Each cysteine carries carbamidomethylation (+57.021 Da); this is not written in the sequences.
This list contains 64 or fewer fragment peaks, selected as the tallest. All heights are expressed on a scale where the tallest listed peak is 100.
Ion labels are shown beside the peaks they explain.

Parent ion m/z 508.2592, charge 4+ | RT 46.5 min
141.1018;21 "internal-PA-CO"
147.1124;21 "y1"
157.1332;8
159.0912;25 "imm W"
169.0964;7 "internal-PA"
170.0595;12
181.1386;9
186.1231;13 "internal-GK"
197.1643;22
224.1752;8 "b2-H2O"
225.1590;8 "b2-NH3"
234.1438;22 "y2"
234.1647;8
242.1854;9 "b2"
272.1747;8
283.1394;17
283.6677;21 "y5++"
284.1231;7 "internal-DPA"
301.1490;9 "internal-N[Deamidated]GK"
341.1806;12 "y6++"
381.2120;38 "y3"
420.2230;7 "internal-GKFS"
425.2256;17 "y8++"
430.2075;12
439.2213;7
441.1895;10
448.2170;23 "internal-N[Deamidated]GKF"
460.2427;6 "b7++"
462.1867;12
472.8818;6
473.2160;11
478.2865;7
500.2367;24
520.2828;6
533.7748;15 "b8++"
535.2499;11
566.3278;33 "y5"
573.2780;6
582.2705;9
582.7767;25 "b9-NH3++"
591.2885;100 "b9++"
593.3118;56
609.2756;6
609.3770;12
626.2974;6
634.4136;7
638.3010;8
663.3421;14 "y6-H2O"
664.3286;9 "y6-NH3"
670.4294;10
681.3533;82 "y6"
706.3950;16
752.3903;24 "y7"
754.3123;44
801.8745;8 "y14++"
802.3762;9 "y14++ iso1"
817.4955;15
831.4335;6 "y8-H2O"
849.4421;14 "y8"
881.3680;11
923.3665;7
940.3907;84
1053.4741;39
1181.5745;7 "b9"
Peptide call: KLWGDRYFDPAN[Deamidated]GKFSK
Certainty: 99%
Modifications: deamidation on N12 | Theoretical neutral mass: 2029.0058 Da | Precursor error: +1.0 ppm | Source protein: Elongation factor 2 (EEF2, P13639) | Protein's organism: Homo sapiens | Precursor neutral mass: 2029.008 Da

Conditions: The sample was prepared from Homo sapiens. Recorded for this sample: strain: MDA-MB-231; material: conditioned medium (secretome); method: SILAC, Q Exactive. enzyme=trypsin. The data were collected using HCD fragmentation.